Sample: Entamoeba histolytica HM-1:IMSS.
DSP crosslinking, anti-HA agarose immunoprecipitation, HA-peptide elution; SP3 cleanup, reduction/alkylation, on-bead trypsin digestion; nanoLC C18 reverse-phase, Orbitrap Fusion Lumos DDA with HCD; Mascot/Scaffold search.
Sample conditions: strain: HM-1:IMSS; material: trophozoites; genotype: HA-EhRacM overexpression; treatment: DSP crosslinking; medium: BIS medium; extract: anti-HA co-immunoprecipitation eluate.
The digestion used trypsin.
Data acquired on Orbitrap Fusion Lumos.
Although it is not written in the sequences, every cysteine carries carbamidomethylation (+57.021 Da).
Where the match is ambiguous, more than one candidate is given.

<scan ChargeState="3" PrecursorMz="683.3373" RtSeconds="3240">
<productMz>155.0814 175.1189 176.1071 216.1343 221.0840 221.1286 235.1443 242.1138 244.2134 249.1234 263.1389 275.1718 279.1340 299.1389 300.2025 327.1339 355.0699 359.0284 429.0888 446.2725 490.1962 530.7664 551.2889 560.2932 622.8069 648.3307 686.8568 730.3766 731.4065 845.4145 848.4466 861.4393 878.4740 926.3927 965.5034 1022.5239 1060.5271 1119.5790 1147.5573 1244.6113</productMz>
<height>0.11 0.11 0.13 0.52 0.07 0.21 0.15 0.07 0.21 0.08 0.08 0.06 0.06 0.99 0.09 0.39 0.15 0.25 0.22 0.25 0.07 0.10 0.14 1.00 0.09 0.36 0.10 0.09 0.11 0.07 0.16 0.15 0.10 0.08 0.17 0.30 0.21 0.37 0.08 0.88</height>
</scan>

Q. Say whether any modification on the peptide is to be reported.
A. No reportable modification.

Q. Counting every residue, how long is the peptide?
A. 18 residues long.

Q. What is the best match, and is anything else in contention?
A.
- YYYVSKPSPDSISDGTLR - 99%

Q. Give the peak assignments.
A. 299.1389 (a2); 1244.6113 (y12); 216.1343 (SK internal); 327.1339 (b2); 648.3307 (y6); 446.2725 (y4); 1060.5271 (y10); 848.4466 (y8); 861.4393 (y16++); 235.1443 (YV-CO internal); 175.1189 (y1); 530.7664 (y10++); 686.8568 (y13++); 622.8069 (y12++); 730.3766 (y14++); 263.1389 (YV internal); 1147.5573 (y11); 490.1962 (b3)

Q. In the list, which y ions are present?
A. y1, y4, y6, y8, y10, y11, y12, y13, y14 and y16.

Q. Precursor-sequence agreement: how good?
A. +0.1 ppm, based on a calculated m/z of 683.3372.

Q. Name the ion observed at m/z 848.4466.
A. That peak, m/z 848.4466, is y8: the last 8 residues (SISDGTLR), charge 1+.

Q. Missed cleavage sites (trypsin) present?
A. Zero missed sites.